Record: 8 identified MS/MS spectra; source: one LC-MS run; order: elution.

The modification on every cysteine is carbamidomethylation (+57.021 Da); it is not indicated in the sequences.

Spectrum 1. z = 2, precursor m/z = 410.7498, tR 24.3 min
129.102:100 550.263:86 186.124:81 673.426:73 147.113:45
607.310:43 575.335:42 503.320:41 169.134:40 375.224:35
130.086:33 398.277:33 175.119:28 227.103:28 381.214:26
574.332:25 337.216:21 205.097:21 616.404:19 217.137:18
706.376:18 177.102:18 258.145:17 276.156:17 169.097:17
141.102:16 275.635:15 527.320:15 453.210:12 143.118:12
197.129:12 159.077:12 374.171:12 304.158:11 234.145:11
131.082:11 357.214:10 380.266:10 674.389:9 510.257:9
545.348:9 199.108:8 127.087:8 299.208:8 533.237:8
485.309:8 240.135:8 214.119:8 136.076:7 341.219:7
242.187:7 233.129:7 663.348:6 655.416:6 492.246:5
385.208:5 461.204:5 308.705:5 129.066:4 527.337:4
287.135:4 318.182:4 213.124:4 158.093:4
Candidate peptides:
#1 FGIKVEK, firm, 99%
Mods: none
Precursor error: -0.5 ppm
Intensity explained: 43%
Source protein: NH(3)-dependent NAD(+) synthetase (nadE, A0AA86AMJ9)
Ions assigned:
- y1, 147.113
- y2, 276.156
- y3, 375.224
- y4, 503.320
- y5, 616.404
- y5 2+, 308.705
- y6, 673.426
- y6 2+, 337.216
- b2, 205.097
- b3, 318.182
- b5, 545.348
- b6, 674.389
- y1-H2O, 129.102
- y1-NH3, 130.086
- y2-H2O, 258.145
- y3-H2O, 357.214
- y4-H2O, 485.309
- y6-H2O, 655.416
- b5-H2O, 527.337
- a2, 177.102
- internal-GIK, 299.208
- internal-GIKV, 398.277
Probably co-isolated: NVPEFSK, 2+, precursor 410.71. Ions: b2 214.119, y2 234.145, y3 381.214, y4 510.257, y5 607.310, y6 706.376

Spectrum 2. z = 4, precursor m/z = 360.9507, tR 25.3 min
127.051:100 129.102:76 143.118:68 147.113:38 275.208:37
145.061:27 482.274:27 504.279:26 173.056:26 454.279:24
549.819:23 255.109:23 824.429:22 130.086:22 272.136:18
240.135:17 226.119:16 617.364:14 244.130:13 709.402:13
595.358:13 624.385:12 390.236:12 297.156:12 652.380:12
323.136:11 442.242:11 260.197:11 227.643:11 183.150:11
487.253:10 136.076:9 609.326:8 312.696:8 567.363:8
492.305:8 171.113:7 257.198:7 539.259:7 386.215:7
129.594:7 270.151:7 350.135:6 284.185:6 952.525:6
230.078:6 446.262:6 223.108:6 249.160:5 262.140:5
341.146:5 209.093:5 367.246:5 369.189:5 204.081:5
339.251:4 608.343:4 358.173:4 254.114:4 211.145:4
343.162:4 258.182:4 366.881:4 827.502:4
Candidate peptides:
#1 GDGLDRPILNDKK, firm, 99%
Mods: none
Precursor error: +0.3 ppm
Intensity explained: 47%
Source protein: Aldehyde oxidoreductase (SMUL_2101, A0AA86AMD8)
Ions assigned:
- y1, 147.113
- y2, 275.208
- y3, 390.236
- y4, 504.279
- y5, 617.364
- y7, 827.502
- y8 2+, 492.305
- y9 2+, 549.819
- y9 3+, 366.881
- b2, 173.056
- b3, 230.078
- b4, 343.162
- b8, 824.429
- y1-H2O, 129.102
- y1-NH3, 130.086
- y2-H2O, 257.198
- y2-NH3, 258.182
- y2-NH3 2+, 129.594
- y4-NH3, 487.253
- y4-NH3 2+, 244.130
- a2, 145.061
- internal-NDK, 358.173
- internal-RPI, 367.246
- internal-DRP, 369.189
- internal-GLDR, 442.242
- internal-LDRP, 482.274

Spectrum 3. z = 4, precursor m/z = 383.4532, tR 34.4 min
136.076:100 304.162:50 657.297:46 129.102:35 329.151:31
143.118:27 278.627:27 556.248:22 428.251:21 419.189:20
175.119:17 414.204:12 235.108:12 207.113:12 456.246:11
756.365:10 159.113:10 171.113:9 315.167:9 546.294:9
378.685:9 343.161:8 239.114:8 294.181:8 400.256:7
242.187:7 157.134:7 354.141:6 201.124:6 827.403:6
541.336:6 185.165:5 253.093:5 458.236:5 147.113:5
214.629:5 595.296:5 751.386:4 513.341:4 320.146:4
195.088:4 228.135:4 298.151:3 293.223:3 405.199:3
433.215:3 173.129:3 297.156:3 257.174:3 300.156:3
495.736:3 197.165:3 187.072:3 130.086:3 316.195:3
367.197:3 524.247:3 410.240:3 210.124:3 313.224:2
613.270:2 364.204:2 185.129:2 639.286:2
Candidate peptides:
#1 IKADIYAVTHDER, firm, 99%
Mods: none
Precursor error: -0.1 ppm
Intensity explained: 77%
Source protein: Pyruvate kinase (pyk, A0AA86ALD1)
Ions assigned:
- y1, 175.119
- y2, 304.162
- y3, 419.189
- y4, 556.248
- y4 2+, 278.627
- y5, 657.297
- y5 2+, 329.151
- y6, 756.365
- y6 2+, 378.685
- y7, 827.403
- y7 2+, 414.204
- y8 2+, 495.736
- b2, 242.187
- b3, 313.224
- b4, 428.251
- b4 2+, 214.629
- b5, 541.336
- y5-H2O, 639.286
- y5-H2O 2+, 320.146
- y7-H2O 2+, 405.199
- b4-H2O, 410.240
- a4, 400.256
- a5, 513.341
- internal-AV-CO, 143.118
- internal-AV, 171.113
- internal-VT-CO, 173.129
- internal-AD, 187.072
- internal-VT, 201.124
- internal-YA-CO, 207.113
- internal-YA, 235.108
- internal-TH, 239.114
- internal-HD, 253.093
- internal-ADI, 300.156
- internal-KAD, 315.167
- internal-THD, 354.141
- Y immonium, 136.076

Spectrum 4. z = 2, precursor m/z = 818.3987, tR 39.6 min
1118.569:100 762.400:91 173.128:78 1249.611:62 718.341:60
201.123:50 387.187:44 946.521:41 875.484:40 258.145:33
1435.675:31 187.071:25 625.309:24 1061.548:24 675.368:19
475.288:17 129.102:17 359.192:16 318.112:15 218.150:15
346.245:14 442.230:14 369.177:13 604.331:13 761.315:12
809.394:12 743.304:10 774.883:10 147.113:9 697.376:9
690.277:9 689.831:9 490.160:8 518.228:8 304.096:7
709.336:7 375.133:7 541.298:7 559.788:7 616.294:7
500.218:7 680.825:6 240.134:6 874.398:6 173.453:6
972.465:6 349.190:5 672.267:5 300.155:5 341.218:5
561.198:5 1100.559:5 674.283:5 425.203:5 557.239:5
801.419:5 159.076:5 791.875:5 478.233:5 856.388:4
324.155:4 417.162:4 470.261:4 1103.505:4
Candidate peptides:
#1 SLGEMGDAISAEEKAK, firm, 99%
Mods: none
Precursor error: +0.4 ppm
Intensity explained: 90%
Source protein: Chaperone protein DnaK (dnaK, A0AA86AMD5)
Ions assigned:
- y1, 147.113
- y2, 218.150
- y3, 346.245
- y4, 475.288
- y5, 604.331
- y6, 675.368
- y7, 762.400
- y8, 875.484
- y9, 946.521
- y10, 1061.548
- y11, 1118.569
- y11 2+, 559.788
- y12, 1249.611
- y12 2+, 625.309
- y13 2+, 689.831
- y14, 1435.675
- y14 2+, 718.341
- y15 2+, 774.883
- b2, 201.123
- b3, 258.145
- b4, 387.187
- b5, 518.228
- b7, 690.277
- b8, 761.315
- b9, 874.398
- y1-H2O, 129.102
- y11-H2O, 1100.559
- y13-H2O 2+, 680.825
- y14-H2O 2+, 709.336
- b3-H2O, 240.134
- b4-H2O, 369.177
- b5-H2O, 500.218
- b6-H2O, 557.239
- b7-H2O, 672.267
- b8-H2O, 743.304
- b9-H2O, 856.388
- a2, 173.128
- a4, 359.192
- prec-H2O 2+, 809.394
- internal-SA, 159.076
- internal-GE, 187.071
- internal-LGE, 300.155
- internal-MGD, 304.096
- internal-GEM, 318.112
- internal-GEMG, 375.133
- internal-SAEE, 417.162

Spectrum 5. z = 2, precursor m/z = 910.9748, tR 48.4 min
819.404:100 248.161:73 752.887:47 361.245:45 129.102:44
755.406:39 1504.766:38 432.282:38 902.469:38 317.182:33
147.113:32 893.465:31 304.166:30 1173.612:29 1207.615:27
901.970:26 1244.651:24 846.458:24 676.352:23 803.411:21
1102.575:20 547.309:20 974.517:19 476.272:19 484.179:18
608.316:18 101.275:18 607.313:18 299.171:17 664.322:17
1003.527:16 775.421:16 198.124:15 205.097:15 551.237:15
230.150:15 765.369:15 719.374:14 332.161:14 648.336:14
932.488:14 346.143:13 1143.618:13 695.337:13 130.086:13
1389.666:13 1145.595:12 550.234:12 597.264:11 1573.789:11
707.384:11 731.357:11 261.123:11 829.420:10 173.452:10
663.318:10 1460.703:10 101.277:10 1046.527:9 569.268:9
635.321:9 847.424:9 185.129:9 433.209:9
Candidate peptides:
#1 KSTPYAAQQAVEDALTK, firm, 99%
Mods: none
Precursor error: +1.9 ppm
Intensity explained: 60%
Source protein: Small ribosomal subunit protein uS11 (rpsK, A0AA86ANG2)
Ions assigned:
- y1, 147.113
- y2, 248.161
- y3, 361.245
- y4, 432.282
- y5, 547.309
- y6, 676.352
- y7, 775.421
- y8, 846.458
- y9, 974.517
- y10, 1102.575
- y11, 1173.612
- y12, 1244.651
- y14, 1504.766
- y14 2+, 752.887
- y15 2+, 803.411
- b3, 317.182
- b6, 648.336
- b7, 719.374
- b10, 1046.527
- b11, 1145.595
- b13, 1389.666
- b13 2+, 695.337
- b14, 1460.703
- b15, 1573.789
- y1-H2O, 129.102
- y1-NH3, 130.086
- y2-H2O, 230.150
- b2-H2O, 198.124
- b3-H2O, 299.171
- b8-H2O, 829.420
- prec-H2O 2+, 901.970
- prec-NH3 2+, 902.469
- internal-AL, 185.129
- internal-PY, 261.123
- internal-PYA, 332.161
- internal-TPYA, 433.209
Probably co-isolated: TGGNNGIGFAIPSNM[Oxidation]VQK, 2+, precursor 910.95. Ions: y5 635.321, y7 819.404, y8 932.488, y9 1003.527, y11 1207.615

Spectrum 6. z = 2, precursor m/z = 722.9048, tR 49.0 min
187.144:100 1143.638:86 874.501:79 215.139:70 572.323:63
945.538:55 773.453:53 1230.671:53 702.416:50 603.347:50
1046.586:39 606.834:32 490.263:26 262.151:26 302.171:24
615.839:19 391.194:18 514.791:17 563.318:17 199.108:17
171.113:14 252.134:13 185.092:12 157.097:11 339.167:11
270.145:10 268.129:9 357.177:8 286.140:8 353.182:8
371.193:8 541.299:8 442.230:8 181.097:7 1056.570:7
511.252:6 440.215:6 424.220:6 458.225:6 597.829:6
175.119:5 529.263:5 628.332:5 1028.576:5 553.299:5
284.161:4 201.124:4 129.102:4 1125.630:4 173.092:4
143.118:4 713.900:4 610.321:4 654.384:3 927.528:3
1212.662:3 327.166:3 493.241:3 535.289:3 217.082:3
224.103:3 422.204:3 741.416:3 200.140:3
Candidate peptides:
#1 TLSPTATAVLVESR, firm, 99%
Mods: none
Precursor error: +1.2 ppm
Intensity explained: 92%
Source protein: D-lactate dehydrogenase (cytochrome) (SMUL_0787, A0AA86DYV9)
Ions assigned:
- y1, 175.119
- y2, 262.151
- y3, 391.194
- y4, 490.263
- y5, 603.347
- y6, 702.416
- y7, 773.453
- y8, 874.501
- y9, 945.538
- y10, 1046.586
- y11, 1143.638
- y11 2+, 572.323
- y12, 1230.671
- y12 2+, 615.839
- b2, 215.139
- b3, 302.171
- y9-H2O, 927.528
- y10-H2O, 1028.576
- y10-H2O 2+, 514.791
- y11-H2O, 1125.630
- y11-H2O 2+, 563.318
- y12-H2O, 1212.662
- y12-H2O 2+, 606.834
- b3-H2O, 284.161
- b6-H2O, 553.299
- a2, 187.144
- prec-H2O 2+, 713.900
- internal-AV-CO, 143.118
- internal-SP-CO, 157.097
- internal-AV, 171.113
- internal-TA, 173.092
- internal-PT-H2O, 181.097
- internal-SP, 185.092
- internal-PT, 199.108
- internal-LS, 201.124
- internal-ES, 217.082
- internal-PTA-H2O, 252.134
- internal-SPT-H2O, 268.129
- internal-PTA, 270.145
- internal-SPT, 286.140
- internal-SPTA, 357.177
- internal-PTAT, 371.193
- internal-PTATA, 442.230
- internal-PTATAV, 541.299

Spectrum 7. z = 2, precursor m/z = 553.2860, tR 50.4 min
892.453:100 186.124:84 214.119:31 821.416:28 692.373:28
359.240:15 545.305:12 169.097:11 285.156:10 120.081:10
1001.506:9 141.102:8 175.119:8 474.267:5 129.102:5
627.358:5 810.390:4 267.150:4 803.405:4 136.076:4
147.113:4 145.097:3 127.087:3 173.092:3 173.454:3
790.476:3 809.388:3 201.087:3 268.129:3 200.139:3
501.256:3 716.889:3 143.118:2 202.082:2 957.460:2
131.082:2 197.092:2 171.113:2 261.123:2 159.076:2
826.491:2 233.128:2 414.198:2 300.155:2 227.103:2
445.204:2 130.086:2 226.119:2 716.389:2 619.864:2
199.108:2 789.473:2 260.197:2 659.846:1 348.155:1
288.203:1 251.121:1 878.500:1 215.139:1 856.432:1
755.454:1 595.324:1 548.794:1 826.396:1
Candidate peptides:
#1 NVAEFADALR, firm, 99%
Mods: none
Precursor error: +1.0 ppm
Intensity explained: 75%
Source protein: Protease (SMUL_2671, A0AA86AQF8)
Ions assigned:
- y1, 175.119
- y2, 288.203
- y3, 359.240
- y4, 474.267
- y5, 545.305
- y6, 692.373
- y7, 821.416
- y8, 892.453
- b2, 214.119
- b3, 285.156
- b4, 414.198
- y7-H2O, 803.405
- b2-NH3, 197.092
- b3-NH3, 268.129
- a2, 186.124
- internal-VA-CO, 143.118
- internal-VA, 171.113
- internal-AE-CO, 173.092
- internal-AE, 201.087
- internal-VAE, 300.155
- internal-AEF, 348.155
- F immonium, 120.081

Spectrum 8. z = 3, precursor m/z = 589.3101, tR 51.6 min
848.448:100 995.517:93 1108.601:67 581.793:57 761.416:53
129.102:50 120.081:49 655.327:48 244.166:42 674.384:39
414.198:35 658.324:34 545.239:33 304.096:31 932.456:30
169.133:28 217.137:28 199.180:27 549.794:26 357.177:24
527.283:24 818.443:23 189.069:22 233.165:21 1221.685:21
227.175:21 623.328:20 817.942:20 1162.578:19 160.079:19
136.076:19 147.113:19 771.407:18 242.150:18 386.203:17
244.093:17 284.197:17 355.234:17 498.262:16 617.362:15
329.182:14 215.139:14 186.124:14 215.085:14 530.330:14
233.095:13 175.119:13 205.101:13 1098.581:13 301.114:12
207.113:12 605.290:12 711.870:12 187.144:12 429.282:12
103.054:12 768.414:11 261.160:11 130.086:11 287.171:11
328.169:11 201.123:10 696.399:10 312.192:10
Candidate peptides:
#1 MGDAGLILFSSGSTGKPK, firm, 99%
Mods: none
Precursor error: +0.3 ppm
Intensity explained: 65%
Source protein: Long-chain-fatty-acid--CoA ligase (SMUL_3180, A0AA86AP88)
Ions assigned:
- y1, 147.113
- y2, 244.166
- y4, 429.282
- y5, 530.330
- y6, 617.362
- y7, 674.384
- y8, 761.416
- y9, 848.448
- y10, 995.517
- y10 2+, 498.262
- y11, 1108.601
- y12, 1221.685
- y14 2+, 696.399
- y17 2+, 817.942
- b2, 189.069
- b3, 304.096
- b6, 545.239
- b7, 658.324
- b8, 771.407
- y1-H2O, 129.102
- y1-NH3, 130.086
- y3-NH3, 355.234
- y7-NH3 2+, 329.182
- internal-GK, 186.124
- internal-LI-CO, 199.180
- internal-LI, 227.175
- internal-LF-CO, 233.165
- internal-AGL, 242.150
- internal-GDA, 244.093
- internal-LF, 261.160
- internal-GLI, 284.197
- internal-TGK, 287.171
- internal-GDAG, 301.114
- internal-DAGL, 357.177
- F immonium, 120.081
- y17 2+ isotope, 818.443

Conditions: The study covers Sulfurospirillum multivorans and Sulfurospirillum cavolei NBRC 109482. Sample conditions: material: cells; extract: crude extract, short SDS gel cleanup. Proteolysis was carried out with trypsin. Fragmentation was carried out by HCD, with Orbitrap Fusion as the instrument.